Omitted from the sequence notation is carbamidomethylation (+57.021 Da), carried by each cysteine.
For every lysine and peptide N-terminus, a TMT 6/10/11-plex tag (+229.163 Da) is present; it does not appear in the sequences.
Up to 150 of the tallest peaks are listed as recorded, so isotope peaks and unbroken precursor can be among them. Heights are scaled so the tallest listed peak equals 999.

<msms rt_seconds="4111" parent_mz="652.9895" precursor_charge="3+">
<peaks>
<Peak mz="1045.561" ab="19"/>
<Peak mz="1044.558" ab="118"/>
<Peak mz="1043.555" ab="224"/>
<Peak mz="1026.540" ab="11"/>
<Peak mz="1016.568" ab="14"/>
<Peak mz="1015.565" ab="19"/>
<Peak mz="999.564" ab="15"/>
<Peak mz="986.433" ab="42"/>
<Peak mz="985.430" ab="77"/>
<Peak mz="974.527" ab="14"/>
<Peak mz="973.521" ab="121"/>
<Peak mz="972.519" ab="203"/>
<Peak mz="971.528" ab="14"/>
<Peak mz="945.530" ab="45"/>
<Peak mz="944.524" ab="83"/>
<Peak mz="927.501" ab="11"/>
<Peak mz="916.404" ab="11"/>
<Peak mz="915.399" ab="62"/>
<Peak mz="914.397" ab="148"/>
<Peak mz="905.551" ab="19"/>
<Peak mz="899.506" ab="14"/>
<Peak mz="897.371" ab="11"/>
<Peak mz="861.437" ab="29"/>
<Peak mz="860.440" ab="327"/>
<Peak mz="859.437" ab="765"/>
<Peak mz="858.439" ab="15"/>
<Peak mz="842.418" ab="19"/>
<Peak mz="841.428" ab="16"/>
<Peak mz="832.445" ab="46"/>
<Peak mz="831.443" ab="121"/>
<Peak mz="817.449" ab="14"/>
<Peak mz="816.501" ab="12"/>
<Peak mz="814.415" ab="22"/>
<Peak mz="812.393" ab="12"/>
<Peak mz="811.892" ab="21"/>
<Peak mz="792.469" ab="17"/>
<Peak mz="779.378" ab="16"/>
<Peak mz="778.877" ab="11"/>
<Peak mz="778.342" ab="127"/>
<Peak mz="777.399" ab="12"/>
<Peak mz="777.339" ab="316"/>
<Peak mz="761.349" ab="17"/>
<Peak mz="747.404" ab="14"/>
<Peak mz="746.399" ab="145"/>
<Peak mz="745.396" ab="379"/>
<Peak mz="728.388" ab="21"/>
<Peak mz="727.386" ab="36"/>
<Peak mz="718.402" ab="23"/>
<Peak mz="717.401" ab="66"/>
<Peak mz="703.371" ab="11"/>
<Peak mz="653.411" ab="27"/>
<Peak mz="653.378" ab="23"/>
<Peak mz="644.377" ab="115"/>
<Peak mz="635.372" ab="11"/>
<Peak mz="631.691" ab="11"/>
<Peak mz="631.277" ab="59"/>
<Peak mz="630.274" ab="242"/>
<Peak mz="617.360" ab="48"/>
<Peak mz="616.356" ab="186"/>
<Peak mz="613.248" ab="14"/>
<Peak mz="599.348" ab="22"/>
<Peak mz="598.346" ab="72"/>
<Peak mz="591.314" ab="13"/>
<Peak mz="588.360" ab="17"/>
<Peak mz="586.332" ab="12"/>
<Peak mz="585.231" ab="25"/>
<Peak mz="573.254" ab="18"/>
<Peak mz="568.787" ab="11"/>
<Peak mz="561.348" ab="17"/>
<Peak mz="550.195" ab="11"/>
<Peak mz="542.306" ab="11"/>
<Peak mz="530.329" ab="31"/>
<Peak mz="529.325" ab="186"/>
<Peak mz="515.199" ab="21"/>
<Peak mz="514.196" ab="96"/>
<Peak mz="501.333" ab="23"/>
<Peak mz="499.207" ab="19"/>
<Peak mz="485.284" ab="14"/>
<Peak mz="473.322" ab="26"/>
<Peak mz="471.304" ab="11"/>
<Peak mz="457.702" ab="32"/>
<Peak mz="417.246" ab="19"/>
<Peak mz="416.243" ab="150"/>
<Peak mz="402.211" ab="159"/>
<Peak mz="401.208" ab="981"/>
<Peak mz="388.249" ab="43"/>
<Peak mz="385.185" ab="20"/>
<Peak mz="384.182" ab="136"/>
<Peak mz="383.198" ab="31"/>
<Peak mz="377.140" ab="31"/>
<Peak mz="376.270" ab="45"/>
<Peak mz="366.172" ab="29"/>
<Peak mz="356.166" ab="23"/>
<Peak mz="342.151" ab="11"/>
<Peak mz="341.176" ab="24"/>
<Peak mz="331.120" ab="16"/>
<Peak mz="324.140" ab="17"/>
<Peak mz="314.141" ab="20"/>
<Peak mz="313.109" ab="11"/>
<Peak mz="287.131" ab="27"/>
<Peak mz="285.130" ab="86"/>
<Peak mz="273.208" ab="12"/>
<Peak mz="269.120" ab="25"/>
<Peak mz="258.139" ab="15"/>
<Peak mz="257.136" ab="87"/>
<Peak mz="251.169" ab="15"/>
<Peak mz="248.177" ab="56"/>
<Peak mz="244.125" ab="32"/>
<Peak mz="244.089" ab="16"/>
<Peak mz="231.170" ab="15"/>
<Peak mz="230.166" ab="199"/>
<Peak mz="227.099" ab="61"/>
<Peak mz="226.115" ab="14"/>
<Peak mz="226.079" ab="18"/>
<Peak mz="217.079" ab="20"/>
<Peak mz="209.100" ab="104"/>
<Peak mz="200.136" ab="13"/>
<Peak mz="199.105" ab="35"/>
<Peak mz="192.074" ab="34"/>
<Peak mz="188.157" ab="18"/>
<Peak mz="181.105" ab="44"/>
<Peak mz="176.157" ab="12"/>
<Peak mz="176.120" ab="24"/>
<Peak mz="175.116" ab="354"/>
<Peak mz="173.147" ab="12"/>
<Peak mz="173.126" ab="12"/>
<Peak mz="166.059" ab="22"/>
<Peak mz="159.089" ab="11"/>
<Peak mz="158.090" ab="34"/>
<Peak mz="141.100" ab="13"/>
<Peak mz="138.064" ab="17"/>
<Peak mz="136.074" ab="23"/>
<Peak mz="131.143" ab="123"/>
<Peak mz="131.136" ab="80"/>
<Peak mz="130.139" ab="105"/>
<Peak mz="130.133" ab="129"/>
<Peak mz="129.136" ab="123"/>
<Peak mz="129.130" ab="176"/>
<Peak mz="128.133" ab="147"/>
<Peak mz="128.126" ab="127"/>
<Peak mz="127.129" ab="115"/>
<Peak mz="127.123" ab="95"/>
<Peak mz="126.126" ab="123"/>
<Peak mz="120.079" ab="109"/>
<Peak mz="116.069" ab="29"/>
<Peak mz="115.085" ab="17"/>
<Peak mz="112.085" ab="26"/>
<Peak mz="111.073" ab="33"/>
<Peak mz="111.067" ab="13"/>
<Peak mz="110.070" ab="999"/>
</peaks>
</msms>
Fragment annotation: y1 175.116, y3 401.208, y5 573.254, y5^2 287.131, y6 630.274, y7 777.339, y8 914.397, y8^2 457.702, y9 985.430, b1 416.243, b2 529.325, b3 616.356, b4 745.396, b5 859.437, b6 972.519, b7 1043.555, b12^2 778.877, y1-NH3 158.090, y3-H2O 383.198, y3-NH3 384.182, y4-NH3 499.207, y6-NH3 613.248, y8-NH3 897.371, b3-H2O 598.346, b4-H2O 727.386, b5-H2O 841.428, b5-NH3 842.418, a1 388.249, a2 501.333, a3 588.360, a4 717.401, a5 831.443, a6 944.524, a7 1015.565, internal AH-CO 181.105, internal PE-CO 199.105, internal AH 209.100, internal SE 217.079, internal EN-H2O 226.079, internal PE 227.099, internal EN 244.089, internal HF-CO 257.136, internal HF 285.130, internal SEN-H2O 313.109, internal SEN 331.120, internal HFG 342.151, internal AHF 356.166, internal FGGD 377.140, immonium H 110.070, immonium R-NH3 112.085, immonium F 120.079, immonium W 159.089, intact tag 230.166, tag reporter 126.126, tag reporter 127.123, tag reporter 127.129, tag reporter 128.126, tag reporter 128.133, tag reporter 129.130, tag reporter 129.136, tag reporter 130.133, tag reporter 130.139, tag reporter 131.136, tag reporter 131.143, immonium H+i 111.073, y1+i 176.120, intact tag+i 231.170, internal HF-CO+i 258.139, y3-NH3+i 385.185, y3+i 402.211, b1+i 417.246, b2+i 530.329, b3-H2O+i 599.348, b3+i 617.360, y6+i 631.277, a4+i 718.402, b4-H2O+i 728.388, b4+i 746.399, b4+2i 747.404, y7+i 778.342, b12^2+i 779.378, a5+i 832.445, b5+i 860.440, b5+2i 861.437, y8+i 915.399, y8+2i 916.404, a6+i 945.530, b6+i 973.521, b6+2i 974.527, y9+i 986.433, a7+i 1016.568, b7+i 1044.558, b7+2i 1045.561
First choice: WLSENIAHFGGDPER (99%)
Modifications: only the fixed ones
Molecular formula: C85[13C]4H130N23[15N]O26
Matched intensity: 89%
Backbone bonds with an ion: 12 of 14
Protein: Neuroligin-2 (Nlgn2, Q69ZK9)
Taxon: Mus musculus
Residues the ladder does not order: G11-D12, P13-E14

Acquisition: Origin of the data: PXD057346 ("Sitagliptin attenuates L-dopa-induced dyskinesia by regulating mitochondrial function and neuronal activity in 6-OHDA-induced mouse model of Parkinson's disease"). The sample derives from Mus musculus. Conditions of this sample: run type: fraction series; material: striatum; mixed conditions: vehicle + L-dopa and sitagliptin + L-dopa; fraction: fraction 01. Proteolysis: trypsin. Spectra from Orbitrap Exploris 240, fragmentation method HCD.